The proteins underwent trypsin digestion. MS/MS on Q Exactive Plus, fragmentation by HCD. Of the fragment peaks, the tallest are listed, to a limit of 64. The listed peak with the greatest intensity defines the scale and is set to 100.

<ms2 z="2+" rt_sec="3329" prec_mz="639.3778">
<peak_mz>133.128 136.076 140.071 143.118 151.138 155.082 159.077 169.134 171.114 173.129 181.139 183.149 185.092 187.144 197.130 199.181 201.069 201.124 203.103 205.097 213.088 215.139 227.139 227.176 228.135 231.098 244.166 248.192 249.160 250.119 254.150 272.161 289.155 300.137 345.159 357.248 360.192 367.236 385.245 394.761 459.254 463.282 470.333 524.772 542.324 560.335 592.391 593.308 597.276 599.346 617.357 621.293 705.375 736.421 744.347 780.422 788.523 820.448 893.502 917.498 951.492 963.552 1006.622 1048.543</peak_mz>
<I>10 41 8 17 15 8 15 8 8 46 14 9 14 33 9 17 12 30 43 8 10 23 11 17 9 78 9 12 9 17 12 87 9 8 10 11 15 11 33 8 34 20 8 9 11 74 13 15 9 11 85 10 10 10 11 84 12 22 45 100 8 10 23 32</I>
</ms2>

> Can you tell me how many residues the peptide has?
Its length is 13 residues.

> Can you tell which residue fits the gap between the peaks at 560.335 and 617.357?
The gap equals 57.022 and corresponds to glycine (G), which has a residue mass of 57.021.

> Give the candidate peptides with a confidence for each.
#1 TGILLYGPPGTGK(+4.03) | confident, 99%

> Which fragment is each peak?
y1-18 133.13, Imm-Y 136.08, y1 151.14, b2 159.08, a3 244.17, b3-18 254.15, b3 272.16, a4 357.25, b4-18 367.24, b4 385.25, y5 463.28, y6-18 542.32, y6 560.34, y7-18 599.35, y7 617.36, y8 780.42, y9 893.50

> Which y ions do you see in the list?
y1, y5, y6, y7, y8 and y9.

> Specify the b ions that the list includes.
b2, b3 and b4.

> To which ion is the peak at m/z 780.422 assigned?
Peak m/z 780.422 -> y8: the last 8 residues (YGPPGTGK), charge 1+.